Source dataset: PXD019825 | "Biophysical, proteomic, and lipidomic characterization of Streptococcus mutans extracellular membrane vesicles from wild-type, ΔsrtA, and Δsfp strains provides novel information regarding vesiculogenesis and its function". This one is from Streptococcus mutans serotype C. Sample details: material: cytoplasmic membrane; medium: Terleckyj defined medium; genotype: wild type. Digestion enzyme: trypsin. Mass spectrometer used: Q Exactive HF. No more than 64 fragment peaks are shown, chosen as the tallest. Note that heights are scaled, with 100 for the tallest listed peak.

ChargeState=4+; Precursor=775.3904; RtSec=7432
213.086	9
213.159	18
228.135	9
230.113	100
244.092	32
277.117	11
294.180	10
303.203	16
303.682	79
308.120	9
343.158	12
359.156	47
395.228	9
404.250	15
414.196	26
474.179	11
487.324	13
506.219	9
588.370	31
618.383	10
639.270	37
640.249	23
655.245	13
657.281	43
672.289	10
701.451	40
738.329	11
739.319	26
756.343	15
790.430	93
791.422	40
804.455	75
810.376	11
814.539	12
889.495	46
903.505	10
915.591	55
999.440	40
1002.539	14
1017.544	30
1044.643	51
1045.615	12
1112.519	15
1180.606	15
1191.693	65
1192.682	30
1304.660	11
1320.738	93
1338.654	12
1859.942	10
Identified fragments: [(303.203, "y3"), (404.250, "y4"), (618.383, "y6"), (790.430, "y8"), (889.495, "y9"), (1017.544, "y10"), (1180.606, "y11"), (244.092, "b2"), (343.158, "b3"), (657.281, "b6"), (756.343, "b7"), (999.440, "b10"), (1112.519, "b11"), (639.270, "b6-H2O"), (640.249, "b6-NH3"), (738.329, "b7-H2O"), (739.319, "b7-NH3"), (810.376, "b8-NH3"), (228.135, "int. VAG"), (414.196, "int. VENA")]
Likeliest peptide: ENVENAVAGDIIGVYDTGTYQVGDTLTVGK (strong)
Matched intensity: 37% | Backbone bonds with an ion: 13 of 29 | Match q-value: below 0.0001 | Protein: Peptide chain release factor 3 (prfC, Q8DV91) | Residues: 343-372 | Protein's organism: Streptococcus mutans | Observed mass: 3097.532 Da | Order taken from the database: E1-N2, E4-A6, A8-D10, I12-T19, G23-D24, T25-L26, V28-K30